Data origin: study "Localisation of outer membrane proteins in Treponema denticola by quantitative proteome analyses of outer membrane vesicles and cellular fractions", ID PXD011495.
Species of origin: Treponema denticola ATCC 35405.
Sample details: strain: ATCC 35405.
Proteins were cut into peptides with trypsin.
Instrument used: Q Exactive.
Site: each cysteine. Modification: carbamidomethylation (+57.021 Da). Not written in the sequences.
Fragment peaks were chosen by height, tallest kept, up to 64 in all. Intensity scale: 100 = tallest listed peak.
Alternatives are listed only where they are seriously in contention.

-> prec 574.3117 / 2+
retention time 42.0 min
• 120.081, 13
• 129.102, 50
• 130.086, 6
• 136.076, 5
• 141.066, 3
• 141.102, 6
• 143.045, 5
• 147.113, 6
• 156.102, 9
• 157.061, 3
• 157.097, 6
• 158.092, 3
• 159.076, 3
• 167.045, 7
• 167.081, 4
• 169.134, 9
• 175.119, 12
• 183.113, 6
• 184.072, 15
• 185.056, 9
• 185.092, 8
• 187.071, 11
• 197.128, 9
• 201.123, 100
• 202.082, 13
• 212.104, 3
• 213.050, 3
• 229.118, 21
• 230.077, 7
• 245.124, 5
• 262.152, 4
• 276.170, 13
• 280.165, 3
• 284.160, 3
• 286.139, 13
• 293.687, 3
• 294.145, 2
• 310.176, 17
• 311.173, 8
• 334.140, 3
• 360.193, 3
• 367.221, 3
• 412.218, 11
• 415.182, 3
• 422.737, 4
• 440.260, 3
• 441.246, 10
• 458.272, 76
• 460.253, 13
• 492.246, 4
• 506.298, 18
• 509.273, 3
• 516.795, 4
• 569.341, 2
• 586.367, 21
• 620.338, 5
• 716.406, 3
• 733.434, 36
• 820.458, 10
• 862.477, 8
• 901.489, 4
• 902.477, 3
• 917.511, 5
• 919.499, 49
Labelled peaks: 175.119 y1 +R | 262.152 y2 +S | 458.272 y4 +PV | 586.367 y5 +K | 293.687 y5 2+ | 733.434 y6 +F | 367.221 y6 2+ | 862.477 y7 +E | 919.499 y8 +G | 460.253 y8 2+ | 516.795 y9 2+ +I | 229.118 b2 +DI | 286.139 b3 +G | 415.182 b4 +E | 158.092 y1-NH3 | 245.124 y2-NH3 | 440.260 y4-H2O | 441.246 y4-NH3 | 569.341 y5-NH3 | 716.406 y6-NH3 | 422.737 y7-H2O 2+ | 901.489 y8-H2O | 902.477 y8-NH3 | 201.123 a2 | 159.076 internal GE-CO | 169.134 internal PV-CO | 187.071 internal GE | 197.128 internal PV | 276.170 internal FK | 284.160 internal PVS | 334.140 internal GEF | 120.081 Imm-F
Peptide call: DIGEFKPVSR
How sure: 0.99
Modifications: none | Molecular formula: C51H82N14O16 | Theoretical neutral mass: 1146.6033 Da | Precursor mass error: +4.8 ppm | Bond coverage: 8 of 9 | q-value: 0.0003 | Source protein: Protease complex-associated polypeptide (prcA, F7ITJ4) | Species: Treponema denticola | Neutral mass: 1146.609 Da
Likely interfering peptide: NDPSLNPVYK, 2+, precursor 573.79. Ions: 147.113 y1 | 230.077 b2 | 310.176 y2 | 506.298 y4 | 620.338 y5 | 820.458 y7 | 917.511 y8